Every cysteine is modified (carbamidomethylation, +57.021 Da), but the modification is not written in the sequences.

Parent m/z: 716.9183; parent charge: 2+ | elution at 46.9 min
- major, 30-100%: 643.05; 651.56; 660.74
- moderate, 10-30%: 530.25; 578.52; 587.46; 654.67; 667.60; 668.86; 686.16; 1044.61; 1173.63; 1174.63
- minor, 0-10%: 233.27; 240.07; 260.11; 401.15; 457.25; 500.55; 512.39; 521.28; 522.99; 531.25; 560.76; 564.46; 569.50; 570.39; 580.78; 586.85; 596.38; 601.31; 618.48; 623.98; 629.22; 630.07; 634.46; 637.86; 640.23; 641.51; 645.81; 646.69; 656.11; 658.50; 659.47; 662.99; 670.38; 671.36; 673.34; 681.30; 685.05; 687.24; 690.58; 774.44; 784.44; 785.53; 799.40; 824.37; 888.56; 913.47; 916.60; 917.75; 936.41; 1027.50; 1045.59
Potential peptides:
- FLNKRGSLQEKL [confident, 99%]
Backbone bonds with an ion: 7 of 11
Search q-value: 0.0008
Cleavage: one end was not made by the enzyme
Residues whose order the peaks leave open: F1-L2, K4-R5, G6-L8
Fragment matches: a2 = 233.27, y2 = 260.11, y9^2 = 530.25, y10^2 = 586.85, b5-H2O = 641.51, b11^2 = 651.56, b5 = 659.47, y7 = 774.44, a8 = 888.56, y8-NH3 = 913.47, b8 = 916.60, b8 iso1 = 917.75, b9-NH3 = 1027.50, b9 = 1044.61, b9 iso1 = 1045.59, b10 = 1173.63, b10 iso1 = 1174.63

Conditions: The material is from Schizosaccharomyces pombe OY26. Sample details: strain: oy26; material: whole cell lysate; extract: in-gel digest with AspN. The peptides result from digestion with Asp-N. Mass spectrometer: LTQ Orbitrap Elite. Fragmentation method: CID. Fragment masses are of low resolution, good to about 0.5 m/z.